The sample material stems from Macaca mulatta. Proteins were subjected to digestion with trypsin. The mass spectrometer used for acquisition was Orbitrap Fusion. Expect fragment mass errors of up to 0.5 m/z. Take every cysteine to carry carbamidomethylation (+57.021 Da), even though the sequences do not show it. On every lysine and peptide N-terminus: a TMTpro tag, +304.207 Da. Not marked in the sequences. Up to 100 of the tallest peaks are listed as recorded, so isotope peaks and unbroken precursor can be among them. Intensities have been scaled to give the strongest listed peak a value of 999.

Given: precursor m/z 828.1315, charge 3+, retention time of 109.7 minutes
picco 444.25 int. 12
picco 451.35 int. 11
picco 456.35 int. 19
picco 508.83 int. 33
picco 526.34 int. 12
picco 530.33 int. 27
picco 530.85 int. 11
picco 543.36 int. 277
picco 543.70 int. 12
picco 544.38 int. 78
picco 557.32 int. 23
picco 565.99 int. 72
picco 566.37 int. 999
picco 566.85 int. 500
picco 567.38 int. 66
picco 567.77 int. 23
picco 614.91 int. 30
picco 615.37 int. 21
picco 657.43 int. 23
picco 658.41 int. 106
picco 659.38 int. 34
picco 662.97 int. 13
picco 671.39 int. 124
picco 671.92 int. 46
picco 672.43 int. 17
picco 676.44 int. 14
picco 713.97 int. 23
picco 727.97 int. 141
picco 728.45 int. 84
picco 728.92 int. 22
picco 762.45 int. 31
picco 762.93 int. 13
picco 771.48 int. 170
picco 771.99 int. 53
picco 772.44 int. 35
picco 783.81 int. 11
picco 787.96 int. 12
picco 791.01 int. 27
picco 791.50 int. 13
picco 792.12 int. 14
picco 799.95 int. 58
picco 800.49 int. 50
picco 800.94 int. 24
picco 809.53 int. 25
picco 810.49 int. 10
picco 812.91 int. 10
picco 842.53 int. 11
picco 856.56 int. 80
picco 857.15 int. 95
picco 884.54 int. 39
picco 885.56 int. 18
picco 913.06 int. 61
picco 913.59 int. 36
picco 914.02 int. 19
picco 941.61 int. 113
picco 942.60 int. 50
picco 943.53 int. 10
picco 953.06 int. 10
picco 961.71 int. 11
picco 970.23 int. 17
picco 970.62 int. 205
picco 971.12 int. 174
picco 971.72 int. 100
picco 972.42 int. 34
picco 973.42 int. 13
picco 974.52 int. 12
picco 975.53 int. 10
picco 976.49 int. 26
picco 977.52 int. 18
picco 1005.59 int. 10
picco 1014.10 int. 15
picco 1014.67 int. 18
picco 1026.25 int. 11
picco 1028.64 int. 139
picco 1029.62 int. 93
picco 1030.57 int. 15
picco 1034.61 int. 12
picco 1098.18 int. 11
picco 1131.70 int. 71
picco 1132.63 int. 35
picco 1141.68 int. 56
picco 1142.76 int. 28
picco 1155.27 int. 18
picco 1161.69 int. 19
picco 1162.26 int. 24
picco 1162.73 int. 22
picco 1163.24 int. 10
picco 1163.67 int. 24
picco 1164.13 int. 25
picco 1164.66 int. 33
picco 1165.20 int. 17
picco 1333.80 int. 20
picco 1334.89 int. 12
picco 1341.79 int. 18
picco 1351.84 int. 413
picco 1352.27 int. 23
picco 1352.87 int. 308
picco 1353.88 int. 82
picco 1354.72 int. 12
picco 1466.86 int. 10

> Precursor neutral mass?
2481.373 Da, calculated as (m/z − 1.00728) × 3.

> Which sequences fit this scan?
* RPELSEDPLLSGLLDSPALR (prob. 0.99)

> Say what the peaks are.
  508.83 b(6)(2+)
  530.33 a(2)
  543.36 y(5)
  566.37 b(7)(2+)
  614.91 b(8)(2+)
  658.41 y(6)
  671.39 b(9)(2+)
  727.97 b(10)(2+)
  762.45 b(11)-18(2+)
  771.48 y(7)
  791.01 b(12)-18(2+)
  799.95 b(12)(2+)
  856.56 b(13)(2+)
  884.54 y(8)
  885.56 y(8) M+1
  913.06 b(14)(2+)
  941.61 y(9)
  942.60 y(9) M+1
  970.62 b(15)(2+)
  1028.64 y(10)
  1029.62 y(10) M+1
  1131.70 b(7)
  1132.63 b(7) M+1
  1141.68 y(11)
  1142.76 y(11) M+1
  1351.84 y(13)

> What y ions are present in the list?
y5, y6, y7, y8, y9, y10, y11 and y13.

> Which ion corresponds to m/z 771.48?
The ion at m/z 771.48 is y(7), corresponding to the last 7 residues (LDSPALR), charge 1+.

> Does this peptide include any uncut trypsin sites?
None.

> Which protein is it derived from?
Fatty acid synthase (FASN, F6PYE7), residues 1272 to 1291; the same sequence is also encoded elsewhere (other genes: 1).